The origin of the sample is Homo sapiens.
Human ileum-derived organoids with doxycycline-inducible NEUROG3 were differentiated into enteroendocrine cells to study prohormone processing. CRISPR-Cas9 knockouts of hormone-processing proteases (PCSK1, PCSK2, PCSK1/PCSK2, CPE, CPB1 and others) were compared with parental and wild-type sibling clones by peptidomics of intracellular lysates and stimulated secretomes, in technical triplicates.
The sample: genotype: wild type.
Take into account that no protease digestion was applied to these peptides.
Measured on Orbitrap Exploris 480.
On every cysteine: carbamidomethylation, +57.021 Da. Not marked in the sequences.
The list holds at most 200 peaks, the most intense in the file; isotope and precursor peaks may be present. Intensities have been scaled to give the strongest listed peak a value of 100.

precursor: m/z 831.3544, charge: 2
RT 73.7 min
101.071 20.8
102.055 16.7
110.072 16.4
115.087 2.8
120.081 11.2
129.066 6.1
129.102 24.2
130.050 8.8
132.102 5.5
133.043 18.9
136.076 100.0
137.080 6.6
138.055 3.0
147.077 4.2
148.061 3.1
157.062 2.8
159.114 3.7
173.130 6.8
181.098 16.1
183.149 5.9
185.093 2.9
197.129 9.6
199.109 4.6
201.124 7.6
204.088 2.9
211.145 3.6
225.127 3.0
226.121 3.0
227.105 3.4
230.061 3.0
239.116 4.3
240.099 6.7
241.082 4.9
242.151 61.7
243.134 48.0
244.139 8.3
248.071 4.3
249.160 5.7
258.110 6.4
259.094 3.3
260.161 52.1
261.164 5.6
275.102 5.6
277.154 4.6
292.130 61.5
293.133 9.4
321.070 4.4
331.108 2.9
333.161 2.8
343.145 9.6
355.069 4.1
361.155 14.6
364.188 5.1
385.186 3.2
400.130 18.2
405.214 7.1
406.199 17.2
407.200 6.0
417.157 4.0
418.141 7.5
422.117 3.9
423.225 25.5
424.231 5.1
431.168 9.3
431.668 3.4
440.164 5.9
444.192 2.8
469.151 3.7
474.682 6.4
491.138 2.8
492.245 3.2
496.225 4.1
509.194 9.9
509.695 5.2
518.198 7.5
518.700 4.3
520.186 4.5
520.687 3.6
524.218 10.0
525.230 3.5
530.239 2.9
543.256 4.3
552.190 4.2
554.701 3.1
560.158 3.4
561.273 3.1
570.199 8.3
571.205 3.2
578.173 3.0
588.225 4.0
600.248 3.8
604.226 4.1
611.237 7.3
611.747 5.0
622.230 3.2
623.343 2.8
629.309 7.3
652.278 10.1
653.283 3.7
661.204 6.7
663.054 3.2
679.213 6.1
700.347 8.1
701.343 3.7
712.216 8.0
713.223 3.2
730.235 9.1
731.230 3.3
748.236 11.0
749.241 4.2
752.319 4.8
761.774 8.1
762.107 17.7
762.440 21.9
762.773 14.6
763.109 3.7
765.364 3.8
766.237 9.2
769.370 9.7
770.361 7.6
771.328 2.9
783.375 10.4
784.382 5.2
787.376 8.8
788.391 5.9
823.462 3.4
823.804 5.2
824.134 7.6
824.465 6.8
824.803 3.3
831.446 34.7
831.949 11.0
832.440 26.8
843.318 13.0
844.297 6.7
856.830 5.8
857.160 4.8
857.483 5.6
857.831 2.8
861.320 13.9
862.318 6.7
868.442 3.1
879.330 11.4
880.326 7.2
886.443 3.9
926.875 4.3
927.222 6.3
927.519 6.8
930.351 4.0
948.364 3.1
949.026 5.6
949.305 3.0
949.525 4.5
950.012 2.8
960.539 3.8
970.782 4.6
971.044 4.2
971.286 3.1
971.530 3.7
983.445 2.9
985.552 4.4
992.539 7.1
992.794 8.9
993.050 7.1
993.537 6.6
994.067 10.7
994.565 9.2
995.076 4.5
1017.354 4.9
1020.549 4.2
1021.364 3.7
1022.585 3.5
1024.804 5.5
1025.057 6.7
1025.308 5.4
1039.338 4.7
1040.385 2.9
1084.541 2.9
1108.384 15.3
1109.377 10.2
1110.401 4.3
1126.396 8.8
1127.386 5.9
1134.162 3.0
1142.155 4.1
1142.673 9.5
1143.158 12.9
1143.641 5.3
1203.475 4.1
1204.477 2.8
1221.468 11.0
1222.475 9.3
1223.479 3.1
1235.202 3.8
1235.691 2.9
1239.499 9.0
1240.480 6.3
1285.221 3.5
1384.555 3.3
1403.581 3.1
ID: EQCCTSICSLYQL [99%]
Calculated mass: 1660.6895 Da
Cleavages seen: 11 of 12
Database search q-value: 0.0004
Species: Homo sapiens
Residues whose order the peaks leave open: E1-Q2
Interpreted peaks: 136.076 -> immonium Y | 242.151 -> y2-H2O | 260.161 -> y2 | 243.134 -> y2-NH3 | 423.225 -> y3 | 101.071 -> immonium Q | 133.043 -> immonium C(cam) | 400.130 -> b3-H2O | 406.199 -> y3-NH3 | 102.055 -> a1 | 1108.384 -> b9-H2O | 361.155 -> int. SIC | 861.320 -> b7-H2O | 879.330 -> b7 | 1221.468 -> b10-H2O | 748.236 -> b6-H2O | 783.375 -> y6 | 524.218 -> int. CSLY | 343.145 -> int. SIC-H2O | 1222.475 -> b10-H2O 13C | 766.237 -> b6 | 1239.499 -> b10 | 1126.396 -> b9 | 244.139 -> y2-NH3 13C | 418.141 -> b3 | 880.326 -> b7 13C | 405.214 -> y3-H2O | 661.204 -> b5-H2O | 240.099 -> b2-H2O | 862.318 -> b7-H2O 13C | 137.080 -> immonium Y 13C | 258.110 -> b2 | 679.213 -> b5 | 407.200 -> y3-NH3 13C | 261.164 -> y2 13C | 132.102 -> y1 | 784.382 -> y6 13C | 364.188 -> int. SLY | 424.231 -> y3 13C | 241.082 -> b2-NH3 | 749.241 -> b6-H2O 13C | 422.117 -> int. CCT | 765.364 -> y6-H2O | 1021.364 -> b8-H2O | 560.158 -> b4-H2O | 1384.555 -> b11-H2O | 492.245 -> int. SLYQ | 1223.479 -> b10-H2O 13C2 | 578.173 -> b4 | 1084.541 -> y9 | 623.343 -> y5